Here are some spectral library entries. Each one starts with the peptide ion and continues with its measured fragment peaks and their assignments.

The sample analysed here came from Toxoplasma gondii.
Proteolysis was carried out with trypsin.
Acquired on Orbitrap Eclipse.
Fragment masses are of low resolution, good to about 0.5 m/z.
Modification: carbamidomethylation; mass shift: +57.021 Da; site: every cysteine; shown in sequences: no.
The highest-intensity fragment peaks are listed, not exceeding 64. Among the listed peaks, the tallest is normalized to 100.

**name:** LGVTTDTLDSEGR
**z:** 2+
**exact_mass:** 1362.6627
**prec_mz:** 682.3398
# m/z (Th) | abundance | annotation
129.15 | 8 | 
130.17 | 6 | 
147.07 | 7 | 
157.12 | 6 | y1-H2O
171.14 | 9 | b2
173.10 | 6 | 
175.12 | 18 | y1
199.08 | 5 | 
232.03 | 9 | 
242.11 | 7 | 
270.27 | 13 | b3
272.20 | 6 | 
284.23 | 5 | 
304.17 | 10 | 
326.21 | 7 | 
343.14 | 8 | 
353.30 | 6 | b4-H2O
357.21 | 6 | 
371.17 | 8 | b4
375.30 | 6 | 
448.31 | 13 | y4
456.48 | 6 | 
462.32 | 6 | 
487.26 | 6 | 
505.21 | 7 | 
516.49 | 6 | 
530.09 | 9 | 
538.47 | 7 | 
558.29 | 8 | 
561.35 | 7 | 
563.28 | 16 | y5
584.38 | 10 | 
618.36 | 7 | 
633.58 | 17 | 
641.27 | 6 | 
643.31 | 6 | 
649.74 | 9 | 
650.93 | 6 | 
660.45 | 12 | a7
661.35 | 14 | 
664.61 | 12 | 
666.80 | 12 | 
667.72 | 7 | 
674.05 | 100 | 
676.39 | 12 | y6
777.51 | 22 | y7
778.49 | 9 | y7 isotope
827.37 | 6 | 
874.62 | 6 | y8-H2O
890.53 | 6 | 
892.49 | 45 | y8
893.46 | 22 | y8 isotope
989.68 | 10 | 
993.56 | 27 | y9
994.61 | 19 | y9 isotope
1060.63 | 10 | 
1076.53 | 7 | y10-H2O
1077.69 | 6 | y10-H2O isotope
1094.65 | 46 | y10
1095.68 | 26 | y10 isotope
1121.76 | 9 | 
1189.77 | 9 | b12
1207.72 | 7 | 
1250.76 | 8 | y12
Match confidence: confident

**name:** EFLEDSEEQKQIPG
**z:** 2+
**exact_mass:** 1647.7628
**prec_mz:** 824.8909
# m/z (Th) | abundance | annotation
101.05 | 6 | 
129.07 | 7 | 
136.12 | 5 | 
173.13 | 100 | y2
174.12 | 5 | 
175.15 | 8 | 
243.17 | 5 | 
244.15 | 6 | 
246.18 | 6 | 
247.27 | 5 | 
249.14 | 14 | a2
277.17 | 20 | b2
372.23 | 8 | b3-H2O
385.25 | 7 | 
390.31 | 5 | b3
501.31 | 5 | b4-H2O
527.02 | 5 | 
544.50 | 5 | 
589.38 | 5 | 
609.55 | 5 | 
616.37 | 6 | b5-H2O
617.98 | 7 | 
627.26 | 12 | 
634.40 | 6 | b5
650.53 | 6 | 
660.26 | 5 | 
663.50 | 5 | 
664.37 | 6 | 
682.44 | 5 | 
694.29 | 8 | 
715.36 | 5 | 
718.44 | 5 | 
721.53 | 5 | b6
730.21 | 6 | 
731.37 | 6 | 
734.33 | 7 | 
751.67 | 7 | 
756.52 | 5 | 
781.45 | 5 | 
792.79 | 7 | 
806.39 | 7 | 
807.41 | 5 | 
812.83 | 5 | 
815.73 | 6 | 
843.51 | 6 | 
845.51 | 9 | 
846.50 | 5 | 
958.56 | 8 | 
970.82 | 8 | 
971.70 | 5 | 
974.47 | 7 | 
979.55 | 5 | b8
1087.56 | 10 | 
1107.61 | 8 | b9
1191.10 | 5 | 
1235.71 | 8 | b10
1345.74 | 12 | b11-H2O
1346.80 | 7 | 
1363.77 | 22 | b11
1364.79 | 11 | b11 isotope
1458.93 | 5 | b12-H2O
1459.78 | 7 | b12-NH3
1476.88 | 16 | b12
1477.77 | 11 | b12 isotope
Match confidence: confident

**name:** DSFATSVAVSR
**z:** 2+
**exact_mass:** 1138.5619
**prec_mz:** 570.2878
# m/z (Th) | abundance | annotation
84.02 | 12 | 
86.07 | 24 | 
109.98 | 10 | 
120.09 | 100 | imm(F)
129.10 | 13 | 
130.10 | 10 | 
136.24 | 9 | 
157.07 | 9 | y1-H2O
159.07 | 9 | 
173.10 | 8 | 
175.11 | 31 | a2 or y1
185.10 | 29 | b2-H2O
191.20 | 7 | 
203.09 | 13 | b2
207.11 | 8 | 
217.01 | 8 | 
219.13 | 7 | 
235.24 | 8 | 
262.21 | 9 | y2
304.18 | 9 | 
332.13 | 41 | b3-H2O
350.16 | 15 | b3
361.23 | 13 | y3
386.94 | 14 | 
413.16 | 24 | 
415.06 | 8 | 
421.19 | 12 | b4
432.37 | 29 | y4
433.24 | 9 | y4 isotope
460.34 | 9 | 
461.73 | 96 | 
462.43 | 28 | 
486.34 | 7 | 
501.34 | 19 | 
502.42 | 14 | 
531.46 | 25 | y5
532.34 | 8 | y5 isotope
572.65 | 12 | 
575.31 | 9 | 
576.65 | 9 | 
618.41 | 64 | y6
619.50 | 19 | y6 isotope
620.77 | 15 | 
661.07 | 9 | 
663.52 | 8 | 
669.62 | 62 | 
670.41 | 10 | 
701.48 | 8 | y7-H2O
719.49 | 80 | y7
720.49 | 30 | y7 isotope
722.39 | 10 | 
741.07 | 10 | 
748.63 | 9 | 
772.53 | 12 | y8-H2O
773.55 | 7 | 
790.51 | 72 | y8
791.54 | 23 | y8 isotope
824.49 | 8 | 
825.58 | 20 | 
838.59 | 9 | 
859.55 | 9 | 
922.62 | 11 | 
937.58 | 13 | y9
938.52 | 8 | y9 isotope
Match confidence: confident

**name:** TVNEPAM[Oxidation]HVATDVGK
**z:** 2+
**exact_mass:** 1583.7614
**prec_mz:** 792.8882
# m/z (Th) | abundance | annotation
129.09 | 20 | y1-H2O
130.07 | 10 | 
147.11 | 21 | y1
173.13 | 94 | a2
186.15 | 11 | y2-H2O
201.17 | 43 | b2
204.18 | 49 | y2
216.10 | 22 | 
226.07 | 18 | 
244.13 | 36 | 
303.20 | 47 | y3
315.17 | 46 | b3
316.20 | 14 | 
371.24 | 8 | 
418.25 | 16 | y4
427.20 | 10 | b4-NH3
444.21 | 17 | b4
453.21 | 11 | 
519.36 | 16 | y5
524.29 | 10 | b5-NH3
539.52 | 33 | 
552.32 | 17 | 
571.49 | 100 | y11(2+)
590.35 | 37 | y6
591.39 | 13 | y6 isotope
594.70 | 14 | 
623.36 | 14 | 
627.12 | 18 | 
643.15 | 9 | 
660.72 | 15 | 
661.43 | 9 | 
684.53 | 11 | 
689.44 | 23 | y7
693.11 | 33 | y13(2+)
710.53 | 8 | 
748.03 | 10 | 
752.65 | 9 | 
761.23 | 29 | 
775.51 | 17 | 
783.72 | 9 | precursor-H2O(2+)
795.40 | 9 | 
826.53 | 31 | y8
827.48 | 9 | y8 isotope
839.47 | 19 | 
874.53 | 15 | 
909.64 | 11 | 
931.58 | 12 | 
938.48 | 13 | 
973.59 | 10 | y9
980.63 | 8 | 
995.52 | 13 | b9
1044.60 | 11 | y10
1059.64 | 8 | 
1077.66 | 71 | 
1078.68 | 30 | 
1141.69 | 62 | y11
1142.67 | 35 | y11 isotope
1206.68 | 8 | 
1218.68 | 10 | 
1282.69 | 10 | b12
1320.74 | 16 | 
1321.71 | 10 | 
1384.80 | 15 | y13
1385.82 | 9 | y13 isotope
Match confidence: confident

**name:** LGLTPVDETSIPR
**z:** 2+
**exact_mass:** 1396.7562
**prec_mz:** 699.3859
# m/z (Th) | abundance | annotation
104.99 | 4 | 
129.07 | 4 | 
157.08 | 3 | y1-H2O
169.17 | 5 | 
171.14 | 7 | b2
185.20 | 4 | 
187.19 | 4 | 
197.17 | 7 | 
199.17 | 3 | 
215.06 | 6 | 
216.05 | 23 | 
217.08 | 8 | 
218.09 | 3 | 
227.13 | 4 | 
254.17 | 6 | y2-H2O
255.08 | 3 | 
272.14 | 19 | y2
284.23 | 15 | b3
287.17 | 24 | 
288.11 | 11 | 
289.14 | 4 | 
339.29 | 3 | 
340.30 | 3 | 
357.24 | 6 | a4
367.26 | 11 | b4-H2O or y3-H2O
385.30 | 16 | b4 or y3
386.26 | 3 | 
507.45 | 36 | y9(2+)
517.50 | 3 | 
549.09 | 4 | 
558.03 | 19 | y10(2+)
560.27 | 3 | 
573.36 | 6 | y5
605.49 | 4 | 
611.20 | 3 | 
678.26 | 4 | 
681.53 | 5 | 
690.19 | 7 | 
690.90 | 4 | 
702.34 | 8 | y6
713.55 | 5 | 
714.53 | 8 | 
715.58 | 5 | 
752.33 | 3 | 
817.48 | 19 | y7
818.53 | 6 | y7 isotope
881.67 | 4 | 
882.67 | 6 | 
883.65 | 9 | 
916.61 | 8 | y8
939.69 | 6 | 
940.81 | 9 | 
995.69 | 4 | 
996.70 | 16 | 
997.67 | 23 | 
998.63 | 7 | 
1013.63 | 100 | y9
1014.59 | 45 | y9 isotope
1109.82 | 4 | 
1110.81 | 10 | 
1114.68 | 12 | y10
1115.73 | 5 | y10 isotope
1180.79 | 4 | 
1181.91 | 12 | 
Match confidence: confident